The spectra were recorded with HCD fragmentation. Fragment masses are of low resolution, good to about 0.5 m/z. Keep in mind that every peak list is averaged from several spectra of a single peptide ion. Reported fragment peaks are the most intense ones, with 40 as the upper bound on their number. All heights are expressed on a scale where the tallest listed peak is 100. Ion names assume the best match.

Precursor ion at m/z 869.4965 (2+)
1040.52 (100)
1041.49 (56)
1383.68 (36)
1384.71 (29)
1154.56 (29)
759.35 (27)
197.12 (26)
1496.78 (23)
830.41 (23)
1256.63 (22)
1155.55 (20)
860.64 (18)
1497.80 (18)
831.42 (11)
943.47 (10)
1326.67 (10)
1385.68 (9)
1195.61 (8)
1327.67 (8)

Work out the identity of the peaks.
{"759.35": "y7", "830.41": "y8 +A", "943.47": "y9 +L", "1040.52": "y10 +P", "1154.56": "y11 +N", "1326.67": "y13 +AT", "1383.68": "y14 +G", "1496.78": "y15 +I", "1195.61": "b12", "860.64": "parent-H2O++", "831.42": "y8 isotope", "1041.49": "y10 isotope", "1155.55": "y11 isotope", "1327.67": "y13 isotope", "1384.71": "y14 isotope", "1497.80": "y15 isotope"}

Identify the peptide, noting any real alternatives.
KIIGATNPLASEPGTIR
Estimated confidence: 99%

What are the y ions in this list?
y7, y8, y9, y10, y11, y13, y14 and y15.

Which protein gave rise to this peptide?
Nucleoside diphosphate kinase 1 (ndpk1, B4FK49), residues 86 to 102.

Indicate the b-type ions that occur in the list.
b12.

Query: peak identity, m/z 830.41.
Ion y8 is the peak at m/z 830.41: the last 8 residues (ASEPGTIR), charge 1+.